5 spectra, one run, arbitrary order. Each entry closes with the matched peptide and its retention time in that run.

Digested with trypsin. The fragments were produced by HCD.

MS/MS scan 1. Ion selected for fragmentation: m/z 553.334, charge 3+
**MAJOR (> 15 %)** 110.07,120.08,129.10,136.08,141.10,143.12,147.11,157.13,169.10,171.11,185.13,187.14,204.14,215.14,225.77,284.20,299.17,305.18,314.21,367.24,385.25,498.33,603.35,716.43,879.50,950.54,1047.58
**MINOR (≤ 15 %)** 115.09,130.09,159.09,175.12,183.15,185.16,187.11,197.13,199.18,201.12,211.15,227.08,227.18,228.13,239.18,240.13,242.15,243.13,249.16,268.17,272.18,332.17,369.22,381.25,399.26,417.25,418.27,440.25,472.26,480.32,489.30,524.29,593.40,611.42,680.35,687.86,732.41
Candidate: TLVAILPAYLNALTGK
Estimated probability: 99%
What each peak is: a2 = 187.14, imm(Y) = 136.08, b2 = 215.14, y6 = 603.35, y1-H2O = 129.10, b4 = 385.25, y8 = 879.50, y3 = 305.18, y10 = 1047.58, b3 = 314.21, LVA internal = 284.20, PA internal = 169.10, b5 = 498.33, y7 = 716.43, VA internal = 171.11, PA-CO internal = 141.10, y1 = 147.11, LNA internal = 299.17, AI internal = 185.13, AI-CO internal = 157.13, y2 = 204.14, VA-CO internal = 143.12, b4-H2O = 367.24, y9 = 950.54, y1-NH3 = 130.09, y5 = 489.30, b6 = 611.42, LP-CO internal = 183.15, LP internal = 211.15, b2-H2O = 197.13, b5-H2O = 480.32, y4-NH3++ = 201.12, LN internal = 228.13, IL-CO internal = 199.18, y4 = 418.27, y10++ = 524.29, b6-H2O = 593.40, IL internal = 227.18, y2-NH3 = 187.11, y8++ = 440.25
tR = 67.4 min

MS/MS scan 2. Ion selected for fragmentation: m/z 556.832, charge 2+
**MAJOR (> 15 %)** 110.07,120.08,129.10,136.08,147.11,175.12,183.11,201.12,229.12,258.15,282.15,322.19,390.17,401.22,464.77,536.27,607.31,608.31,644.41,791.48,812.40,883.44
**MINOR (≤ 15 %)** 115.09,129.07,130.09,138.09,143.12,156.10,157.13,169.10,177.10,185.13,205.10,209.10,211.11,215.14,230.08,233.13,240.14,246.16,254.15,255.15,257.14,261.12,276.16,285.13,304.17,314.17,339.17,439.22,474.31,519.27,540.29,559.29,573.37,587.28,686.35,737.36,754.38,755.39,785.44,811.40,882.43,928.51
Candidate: LAHFAVIVSR
Estimated probability: 99%
What each peak is: imm(H) = 110.07, y7 = 791.48, imm(F) = 120.08, y6 = 644.41, y1 = 175.12, b3 = 322.19, y8++ = 464.77, b2 = 185.13, a2 = 157.13, y5 = 573.37, b3-H2O = 304.17, y4 = 474.31
Likely co-fragmented peptide: EVAGFAPYEK [z=2] - y1 = 147.11, b2 = 229.12, y3 = 439.22, y4 = 536.27, y5 = 607.31, y6 = 754.38, y7 = 811.40, y8 = 882.43
tR = 31.2 min

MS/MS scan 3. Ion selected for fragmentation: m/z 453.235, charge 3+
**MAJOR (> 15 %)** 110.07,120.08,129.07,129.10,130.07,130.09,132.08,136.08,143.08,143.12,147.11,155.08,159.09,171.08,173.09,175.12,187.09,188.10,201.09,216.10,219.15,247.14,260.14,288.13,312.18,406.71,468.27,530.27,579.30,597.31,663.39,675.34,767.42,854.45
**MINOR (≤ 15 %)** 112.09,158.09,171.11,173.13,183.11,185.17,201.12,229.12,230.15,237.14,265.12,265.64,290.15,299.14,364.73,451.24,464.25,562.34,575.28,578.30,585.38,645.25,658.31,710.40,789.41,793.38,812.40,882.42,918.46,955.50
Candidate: AEVFVHPNGPYK
Estimated probability: 99%
What each peak is: y1-H2O = 129.10, imm(Y) = 136.08, imm(H) = 110.07, imm(F) = 120.08, a2 = 173.09, y6 = 675.34, y1-NH3 = 130.09, y1 = 147.11, b2 = 201.09, y10++ = 579.30, y7++ = 406.71, y6-NH3 = 658.31, y7 = 812.40, y5 = 578.30, y4 = 464.25
Likely co-fragmented peptide: TWNTSGIEGVHR [z=3] - y1 = 175.12, b2 = 288.13, y2 = 312.18, y4 = 468.27, y5 = 597.31, y6 = 710.40, y7 = 767.42, y8 = 854.45, y9 = 955.50
tR = 24.7 min

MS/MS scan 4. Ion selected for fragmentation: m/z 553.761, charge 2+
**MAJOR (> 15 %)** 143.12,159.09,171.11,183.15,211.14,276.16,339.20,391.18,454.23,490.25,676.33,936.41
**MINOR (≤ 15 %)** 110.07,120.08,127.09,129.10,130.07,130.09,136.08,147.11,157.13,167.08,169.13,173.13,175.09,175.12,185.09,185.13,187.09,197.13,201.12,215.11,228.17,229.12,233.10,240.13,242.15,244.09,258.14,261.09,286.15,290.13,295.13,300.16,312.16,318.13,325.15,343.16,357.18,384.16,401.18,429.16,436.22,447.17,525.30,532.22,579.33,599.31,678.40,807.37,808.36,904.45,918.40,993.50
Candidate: AVEMWVDEK
Estimated probability: 99%
What each peak is: a2 = 143.12, b2 = 171.11, imm(W) = 159.09, y3 = 391.18, y5 = 676.33, y2 = 276.16, y7 = 936.41, y4 = 490.25, y1-H2O = 129.10, y6 = 807.37, y2-H2O = 258.14, y1 = 147.11, b3 = 300.16, VE-CO internal = 201.12, EMW internal = 447.17, EMW-H2O internal = 429.16, y7-H2O = 918.40, MW internal = 318.13, WVD internal = 401.18, y1-NH3 = 130.09, EM-CO internal = 233.10, EM internal = 261.09, VE internal = 229.12, WV internal = 286.15, MW-CO internal = 290.13, VD internal = 215.11, MWVD internal = 532.22
tR = 34.4 min

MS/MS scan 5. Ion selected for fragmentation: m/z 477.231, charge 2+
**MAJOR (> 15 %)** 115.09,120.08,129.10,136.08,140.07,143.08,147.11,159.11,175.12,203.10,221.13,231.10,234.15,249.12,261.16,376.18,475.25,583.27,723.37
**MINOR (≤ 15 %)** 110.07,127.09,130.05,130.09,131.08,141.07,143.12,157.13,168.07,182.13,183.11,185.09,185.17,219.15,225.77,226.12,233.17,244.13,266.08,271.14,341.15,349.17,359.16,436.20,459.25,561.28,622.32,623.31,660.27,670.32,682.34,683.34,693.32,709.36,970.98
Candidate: TETFVDNK
Estimated probability: 99%
What each peak is: a2 = 203.10, y1-H2O = 129.10, y2 = 261.16, b2 = 231.10, imm(F) = 120.08, y6 = 723.37, y1 = 147.11, y3 = 376.18, y4 = 475.25, TF-CO internal = 221.13, TF internal = 249.12, y1-NH3 = 130.09, y5 = 622.32, y2-NH3 = 244.13, y3-NH3 = 359.16
tR = 19.3 min